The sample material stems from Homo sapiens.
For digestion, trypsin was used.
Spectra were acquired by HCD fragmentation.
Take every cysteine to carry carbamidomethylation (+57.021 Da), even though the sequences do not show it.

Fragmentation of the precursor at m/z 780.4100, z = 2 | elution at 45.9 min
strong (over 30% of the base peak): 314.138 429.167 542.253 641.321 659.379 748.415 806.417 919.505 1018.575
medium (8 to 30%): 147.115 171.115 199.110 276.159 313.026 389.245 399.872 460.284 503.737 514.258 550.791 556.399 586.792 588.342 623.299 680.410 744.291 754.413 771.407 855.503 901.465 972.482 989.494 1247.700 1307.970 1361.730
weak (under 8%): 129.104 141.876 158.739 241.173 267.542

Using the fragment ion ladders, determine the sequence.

Precursor (2+) at m/z 780.4100: neutral mass 1558.805 Da.

y ions read from the C-terminal end; the starting point is water plus a proton (19.018):
y1 147.115: +128.097 = K
y2 276.159: +129.044 = E
y3 389.245: +113.086 = L/I
y4 460.284: +71.039 = A
y5 588.342: +128.058 = Q
y6 659.379: +71.037 = A
y7 806.417: +147.038 = M(+15.99)
y8 919.505: +113.088 = L/I
y9 1018.575: +99.070 = V
y(n) 1361.730: +343.155 = an open gap
Mass difference, last y ion to MH+: 198.08 = possibly P + T (order not shown)

Reading the b ions from the N-terminus, with a proton (1.007) as the start:
b2 199.110: +198.103 = possibly P + T (order not shown)
b3 314.138: +115.028 = D
b4 429.167: +115.029 = D
b5 542.253: +113.086 = L/I
b6 641.321: +99.068 = V
b7 754.413: +113.092 = L/I
b9 972.482: +218.069 = possibly A + M(+15.99), or M + S (order not shown)

What the steps support is <gap 198.103>DDLVLM(+15.99)AQALEK; they leave the rest open. Any L could be I.

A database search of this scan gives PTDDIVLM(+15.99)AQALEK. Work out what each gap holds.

198.103: PT, 198.100 by calculation
Whole peptide: calculated 1558.791 Da, measured 1558.805.

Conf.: 0.99
Fragment assignments:
y(1)-H2O: 129.104
y(1): 147.115
a(2): 171.115
b(2): 199.110
y(2): 276.159
b(3): 314.138
y(3): 389.245
b(4): 429.167
y(4): 460.284
a(5): 514.258
b(5): 542.253
y(5): 588.342
b(6): 641.321
y(6): 659.379
p-CH4SO++: 748.415
b(7): 754.413
p-H2O++: 771.407
y(7): 806.417
y(8)-CH4SO: 855.503
y(8): 919.505
b(9): 972.482
y(9): 1018.575
y(12): 1361.730